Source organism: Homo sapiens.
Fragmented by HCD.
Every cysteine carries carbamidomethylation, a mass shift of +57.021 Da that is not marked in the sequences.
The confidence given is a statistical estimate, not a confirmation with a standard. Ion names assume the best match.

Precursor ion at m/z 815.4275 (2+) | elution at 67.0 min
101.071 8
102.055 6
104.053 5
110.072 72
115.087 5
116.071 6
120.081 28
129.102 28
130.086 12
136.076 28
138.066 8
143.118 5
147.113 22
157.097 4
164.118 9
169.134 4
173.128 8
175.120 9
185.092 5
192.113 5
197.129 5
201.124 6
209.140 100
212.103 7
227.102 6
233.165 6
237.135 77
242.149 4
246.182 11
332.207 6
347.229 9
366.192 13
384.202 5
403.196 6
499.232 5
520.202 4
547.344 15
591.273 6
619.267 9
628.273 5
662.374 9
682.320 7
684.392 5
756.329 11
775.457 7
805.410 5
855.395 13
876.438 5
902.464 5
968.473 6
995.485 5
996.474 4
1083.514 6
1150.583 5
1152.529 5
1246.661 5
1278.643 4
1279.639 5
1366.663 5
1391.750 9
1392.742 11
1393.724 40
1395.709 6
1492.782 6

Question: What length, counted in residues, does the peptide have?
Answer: The peptide is 14 residues long.

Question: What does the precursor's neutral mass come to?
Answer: 1628.840 Da, the result of (m/z minus 1.00728) times 2.

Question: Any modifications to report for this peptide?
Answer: No, none.

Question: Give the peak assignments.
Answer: y1+ (147.113), y2+ (246.182), y3+ (347.229), y5+ (547.344), y6+ (662.374), y7+ (775.457), y11+ (1246.661), y12+ (1393.724), y13+ (1492.782), b2+ (237.135), b3+ (384.202), b4+ (499.232), b5+ (628.273), b6+ (756.329), b7+ (855.395), b8+ (968.473), b9+ (1083.514), y1-H2O+ (129.102), y1-NH3+ (130.086), b3-H2O+ (366.192), b10-H2O+ (1152.529), b12-H2O+ (1366.663), a2+ (209.140), int(SL-CO) (173.128), int(SL) (201.124), int(FDEQ) (520.202), immonium Q (101.071), immonium E (102.055), immonium H (110.072), immonium F (120.081)

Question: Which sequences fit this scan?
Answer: HVFDEQVIDSLTVK, 0.99

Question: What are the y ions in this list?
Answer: y1, y2, y3, y5, y6, y7, y11, y12 and y13.

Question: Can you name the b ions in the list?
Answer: b2, b3, b4, b5, b6, b7, b8 and b9.

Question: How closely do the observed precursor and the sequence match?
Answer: Calculation gives m/z 815.4278, hence an error of -0.3 ppm.

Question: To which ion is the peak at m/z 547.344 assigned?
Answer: You are looking at y5+ at m/z 547.344, which corresponds to the last 5 residues (SLTVK), charge 1+.